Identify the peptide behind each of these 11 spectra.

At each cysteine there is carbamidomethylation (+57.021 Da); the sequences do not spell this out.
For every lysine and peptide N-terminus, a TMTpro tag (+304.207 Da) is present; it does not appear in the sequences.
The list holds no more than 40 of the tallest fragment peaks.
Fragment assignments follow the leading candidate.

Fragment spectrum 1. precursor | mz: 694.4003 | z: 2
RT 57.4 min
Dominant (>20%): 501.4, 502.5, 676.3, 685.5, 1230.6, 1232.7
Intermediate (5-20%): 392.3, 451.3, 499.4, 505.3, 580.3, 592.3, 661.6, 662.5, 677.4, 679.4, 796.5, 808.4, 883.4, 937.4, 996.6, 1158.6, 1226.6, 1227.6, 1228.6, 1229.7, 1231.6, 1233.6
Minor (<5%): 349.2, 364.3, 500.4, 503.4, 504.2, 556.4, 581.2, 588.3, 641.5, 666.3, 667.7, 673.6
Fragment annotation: 451.3 = y1, 580.3 = y2, 796.5 = y4, 883.4 = y5, 996.6 = y6, 392.3 = b1, 505.3 = b2, 592.3 = b3, 679.4 = b4, 808.4 = b5, 937.4 = b6, 364.3 = a1, 685.5 = precursor-H2O++, 581.2 = y2 isotope
Match: SLSSEEK [secure, 99%]
Calculated monoisotopic mass: 1386.7852 Da | Precursor mass error: +0.6 ppm | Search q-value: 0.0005 | Source protein: Inhibitor of growth protein 4 (ING4, Q9UNL4) | Order not fixed by the main ion series: none

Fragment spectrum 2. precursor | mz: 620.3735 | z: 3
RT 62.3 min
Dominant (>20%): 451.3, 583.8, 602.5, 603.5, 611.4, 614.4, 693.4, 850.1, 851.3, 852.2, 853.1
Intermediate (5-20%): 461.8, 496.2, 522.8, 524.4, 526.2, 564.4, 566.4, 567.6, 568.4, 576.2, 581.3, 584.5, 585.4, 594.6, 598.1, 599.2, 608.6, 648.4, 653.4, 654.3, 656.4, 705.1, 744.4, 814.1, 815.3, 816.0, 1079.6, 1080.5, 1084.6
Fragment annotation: 451.3 = y1, 564.4 = y2, 693.4 = y3, 461.8 = b3++, 583.8 = b5++, 648.4 = b6++, 705.1 = b7++, 526.2 = y6++ or b4++, 614.4 = precursor-H2O+++
Match: KANEDELK [probable, 90%]
Calculated monoisotopic mass: 1858.0982 Da | Precursor mass error: +0.3 ppm | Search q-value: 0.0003 | Source protein: 26S proteasome non-ATPase regulatory subunit 6 (PSMD6, Q15008) | Order not fixed by the main ion series: K1-N3, E4-D5

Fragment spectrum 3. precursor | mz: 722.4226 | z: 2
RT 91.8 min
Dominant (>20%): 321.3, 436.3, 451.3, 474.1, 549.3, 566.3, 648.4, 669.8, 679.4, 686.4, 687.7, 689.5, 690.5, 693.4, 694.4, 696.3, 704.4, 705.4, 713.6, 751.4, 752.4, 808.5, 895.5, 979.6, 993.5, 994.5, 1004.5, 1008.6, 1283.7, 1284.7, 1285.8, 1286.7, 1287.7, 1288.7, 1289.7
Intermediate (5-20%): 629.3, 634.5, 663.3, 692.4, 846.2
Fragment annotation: 451.3 = y1, 566.3 = y2, 679.4 = y3, 808.5 = y4, 895.5 = y5, 1008.6 = y6, 436.3 = b1, 549.3 = b2, 993.5 = b6, 713.6 = precursor-H2O++, 994.5 = b6 isotope
Match: MISEIDK [probable, 85%] / MISDIEK [outside chance, 5%]
Calculated monoisotopic mass: 1442.8300 Da | Precursor mass error: +0.4 ppm | Order not fixed by the main ion series: none

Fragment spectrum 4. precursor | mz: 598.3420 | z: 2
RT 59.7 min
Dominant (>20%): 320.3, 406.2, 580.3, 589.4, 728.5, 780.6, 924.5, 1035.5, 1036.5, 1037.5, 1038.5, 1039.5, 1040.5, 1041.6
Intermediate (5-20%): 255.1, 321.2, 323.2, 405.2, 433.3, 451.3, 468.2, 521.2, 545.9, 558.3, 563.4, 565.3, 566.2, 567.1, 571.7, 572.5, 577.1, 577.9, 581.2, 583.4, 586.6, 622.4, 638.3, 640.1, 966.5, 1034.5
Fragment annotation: 558.3 = y5, 728.5 = y7, 468.2 = b1, 638.3 = b3, 924.5 = b6, 255.1 = y2-NH3, 589.4 = precursor-H2O++
Match: YGLSAQPR [probable, 90%]
Calculated monoisotopic mass: 1194.6682 Da | Precursor mass error: +1.1 ppm | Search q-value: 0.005 | Source protein: Elongator complex protein 3 (ELP3, Q9H9T3) | Order not fixed by the main ion series: G2-L3, S4-Q6, P7-R8

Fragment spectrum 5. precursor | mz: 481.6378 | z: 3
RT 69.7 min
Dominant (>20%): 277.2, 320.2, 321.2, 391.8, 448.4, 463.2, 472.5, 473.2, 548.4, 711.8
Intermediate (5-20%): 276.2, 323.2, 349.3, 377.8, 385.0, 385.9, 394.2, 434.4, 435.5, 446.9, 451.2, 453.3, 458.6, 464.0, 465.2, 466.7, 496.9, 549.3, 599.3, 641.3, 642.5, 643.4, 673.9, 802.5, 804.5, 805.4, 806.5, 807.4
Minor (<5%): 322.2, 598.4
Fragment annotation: 451.2 = y1, 323.2 = b4++, 391.8 = b5++, 496.9 = b7++, 643.4 = y3-H2O, 448.4 = y5++ or b6++, 548.4 = y2 or b3
Match: SGVPHIPK [probable, 85%] / none of these [outside chance, 15%]
Calculated monoisotopic mass: 1441.8902 Da | Precursor mass error: +0.9 ppm | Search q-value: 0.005 | Source protein: Rap guanine nucleotide exchange factor 6 (RAPGEF6, Q8TEU7) | Order not fixed by the main ion series: S1-P4, I6-P7

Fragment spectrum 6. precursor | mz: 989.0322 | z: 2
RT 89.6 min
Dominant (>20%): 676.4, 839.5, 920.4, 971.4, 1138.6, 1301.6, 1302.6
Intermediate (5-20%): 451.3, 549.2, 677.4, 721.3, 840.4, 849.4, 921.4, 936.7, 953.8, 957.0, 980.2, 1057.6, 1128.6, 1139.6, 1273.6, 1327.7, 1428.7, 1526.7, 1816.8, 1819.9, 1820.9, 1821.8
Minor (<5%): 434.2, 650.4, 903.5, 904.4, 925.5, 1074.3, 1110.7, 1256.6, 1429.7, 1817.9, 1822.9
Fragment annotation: 451.3 = y1, 676.4 = y3, 839.5 = y4, 1057.6 = y6, 1128.6 = y7, 1256.6 = y8, 1327.7 = y9, 1428.7 = y10, 434.2 = b1, 549.2 = b2, 650.4 = b3, 721.3 = b4, 849.4 = b5, 920.4 = b6, 1138.6 = b8, 1301.6 = b9, 1526.7 = b11, 903.5 = b6-NH3, 1273.6 = a9, 980.2 = precursor-H2O++, 677.4 = y3 isotope, 840.4 = y4 isotope, 921.4 = b6 isotope, 1139.6 = b8 isotope, 1302.6 = b9 isotope, 1429.7 = y10 isotope
Match: EDTAQAAFYPQK [secure, 99%]
Calculated monoisotopic mass: 1976.0500 Da | Precursor mass error: -0.1 ppm | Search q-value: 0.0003 | Source protein: Tight junction protein 1 (TJP1, Q07157) | Order not fixed by the main ion series: A7-F8, P10-Q11

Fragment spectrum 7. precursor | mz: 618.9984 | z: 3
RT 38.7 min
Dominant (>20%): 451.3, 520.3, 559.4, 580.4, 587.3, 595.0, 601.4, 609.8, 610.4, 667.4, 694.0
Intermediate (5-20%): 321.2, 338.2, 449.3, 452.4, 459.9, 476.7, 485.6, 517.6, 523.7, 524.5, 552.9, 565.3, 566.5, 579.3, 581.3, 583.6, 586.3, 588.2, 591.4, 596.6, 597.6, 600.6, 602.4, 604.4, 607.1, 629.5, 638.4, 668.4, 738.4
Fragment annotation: 451.3 = y1, 580.4 = y2, 667.4 = y3, 738.4 = y4, 597.6 = y8++, 459.9 = b6++, 523.7 = b7++, 559.4 = b8++, 595.0 = b9++, 638.4 = b10++, 629.5 = b10-H2O++, 694.0 = b11-H2O++, 520.3 = a3, 452.4 = y1 isotope, 581.3 = y2 isotope, 668.4 = y3 isotope
Match: EGGNQQQAASEK [probable, 90%]
Calculated monoisotopic mass: 1853.9728 Da | Precursor mass error: +0.3 ppm | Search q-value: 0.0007 | Source protein: Golgin subfamily A member 4 (GOLGA4, Q13439) | Order not fixed by the main ion series: E1-N4

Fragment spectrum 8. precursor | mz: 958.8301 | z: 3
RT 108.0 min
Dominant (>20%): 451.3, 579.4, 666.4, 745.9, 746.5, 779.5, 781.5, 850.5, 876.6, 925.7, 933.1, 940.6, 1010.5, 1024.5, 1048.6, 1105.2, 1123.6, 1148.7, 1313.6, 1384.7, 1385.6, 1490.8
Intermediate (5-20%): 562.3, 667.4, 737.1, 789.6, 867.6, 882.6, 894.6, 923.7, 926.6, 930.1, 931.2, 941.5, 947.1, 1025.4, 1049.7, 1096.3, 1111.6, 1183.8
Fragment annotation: 451.3 = y1, 579.4 = y2, 666.4 = y3, 779.5 = y4, 850.5 = y5, 1010.5 = y6, 1123.6 = y7, 1490.8 = y11, 745.9 = y11++, 781.5 = y12++, 882.6 = y14++, 1024.5 = b8, 1111.6 = b9, 1313.6 = b11, 1384.7 = b12, 876.6 = b16++, 933.1 = b17++, 1048.6 = b19++, 1105.2 = b20++, 1148.7 = b21++, 737.1 = y11-H2O++, 867.6 = b16-H2O++, 1096.3 = b20-H2O++, 562.3 = y2-NH3 or y7++, 667.4 = y3 isotope, 1025.4 = b8 isotope, 1385.6 = b12 isotope
Match: SSQGSSSVSSDAPGNVLCALSQK [secure, 99%]
Calculated monoisotopic mass: 2873.4686 Da | Precursor mass error: -0.0 ppm | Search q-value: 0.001 | Source protein: Zinc finger and BTB domain-containing protein 21 (ZBTB21, Q9ULJ3) | Order not fixed by the main ion series: S1-V8, S10-D11, P13-V16

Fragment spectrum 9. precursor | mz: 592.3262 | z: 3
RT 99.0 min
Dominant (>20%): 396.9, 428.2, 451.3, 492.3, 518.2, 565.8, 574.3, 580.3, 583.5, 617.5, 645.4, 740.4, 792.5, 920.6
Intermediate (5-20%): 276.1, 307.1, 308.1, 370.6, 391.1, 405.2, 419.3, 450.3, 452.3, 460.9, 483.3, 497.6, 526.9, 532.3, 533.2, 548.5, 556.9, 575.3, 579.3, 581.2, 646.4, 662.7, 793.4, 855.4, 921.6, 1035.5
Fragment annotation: 451.3 = y1, 580.3 = y2, 740.4 = y3, 855.4 = y4, 428.2 = y4++, 492.3 = y5++, 565.8 = y6++, 532.3 = b2, 645.4 = b3, 792.5 = b4, 396.9 = b4++, 920.6 = b5, 460.9 = b5++, 1035.5 = b6, 518.2 = b6++, 483.3 = y5-H2O++, 556.9 = y6-H2O++, 617.5 = a3, 419.3 = b1 or y4-H2O++, 452.3 = y1 isotope, 581.2 = y2 isotope, 646.4 = b3 isotope, 793.4 = b4 isotope, 921.6 = b5 isotope
Match: NLLFQDCEK [secure, 99%]
Calculated monoisotopic mass: 1773.9581 Da | Precursor mass error: -0.7 ppm | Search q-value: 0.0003 | Source protein: Cytoskeleton-associated protein 2 (CKAP2, Q8WWK9) | Order not fixed by the main ion series: N1-L2

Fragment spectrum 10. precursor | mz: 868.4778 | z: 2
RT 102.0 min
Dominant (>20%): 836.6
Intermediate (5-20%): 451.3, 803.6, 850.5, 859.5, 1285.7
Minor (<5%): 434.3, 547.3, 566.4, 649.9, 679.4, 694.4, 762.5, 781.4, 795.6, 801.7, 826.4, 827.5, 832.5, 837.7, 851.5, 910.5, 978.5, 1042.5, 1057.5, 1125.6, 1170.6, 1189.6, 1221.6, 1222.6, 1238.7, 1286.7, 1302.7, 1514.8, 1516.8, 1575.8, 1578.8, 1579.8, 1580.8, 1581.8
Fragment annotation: 451.3 = y1, 566.4 = y2, 679.4 = y3, 1042.5 = y6, 1189.6 = y7, 1302.7 = y8, 547.3 = b2, 694.4 = b3, 781.4 = b4, 910.5 = b5, 1057.5 = b6, 1170.6 = b7, 859.5 = precursor-H2O++
Match: ELFSEM[+15.9949]LDK [secure, 99%]
Calculated monoisotopic mass: 1734.9359 Da | Precursor mass error: +3.0 ppm | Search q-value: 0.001 | Source protein: Intraflagellar transport protein 27 homolog (IFT27, Q9BW83) | Order not fixed by the main ion series: none

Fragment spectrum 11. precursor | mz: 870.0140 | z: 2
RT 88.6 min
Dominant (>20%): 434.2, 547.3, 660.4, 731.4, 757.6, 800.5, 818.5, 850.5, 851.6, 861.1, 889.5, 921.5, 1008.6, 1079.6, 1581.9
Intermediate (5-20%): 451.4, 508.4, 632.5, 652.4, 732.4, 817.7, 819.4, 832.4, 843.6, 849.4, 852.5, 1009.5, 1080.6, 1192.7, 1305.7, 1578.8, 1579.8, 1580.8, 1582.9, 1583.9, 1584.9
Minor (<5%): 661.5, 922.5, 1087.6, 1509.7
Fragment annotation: 451.4 = y1, 508.4 = y2, 652.4 = y4, 850.5 = y6, 921.5 = y7, 1008.6 = y8, 1079.6 = y9, 1192.7 = y10, 1305.7 = y11, 434.2 = b1, 547.3 = b2, 660.4 = b3, 731.4 = b4, 818.5 = b5, 889.5 = b6, 1087.6 = b8, 832.4 = y6-H2O, 800.5 = b5-H2O, 632.5 = a3, 861.1 = precursor-H2O++, 661.5 = b3 isotope, 732.4 = b4 isotope, 819.4 = b5 isotope, 851.6 = y6 isotope, 922.5 = y7 isotope, 1009.5 = y8 isotope, 1080.6 = y9 isotope
Match: ELLASAPTGSGK [secure, 99%]
Calculated monoisotopic mass: 1738.0122 Da | Precursor mass error: +0.7 ppm | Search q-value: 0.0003 | Source protein: Probable ATP-dependent RNA helicase DDX52 (DDX52, Q9Y2R4) | Order not fixed by the main ion series: P7-T8, G9-S10

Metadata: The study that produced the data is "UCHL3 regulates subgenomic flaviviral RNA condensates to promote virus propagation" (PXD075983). The biological material was derived from Homo sapiens. The protein sample was treated with trypsin for digestion. Recorded with CID fragmentation (instrument: Q Exactive HF). Fragments were measured at unit resolution, so match them within 0.5 m/z.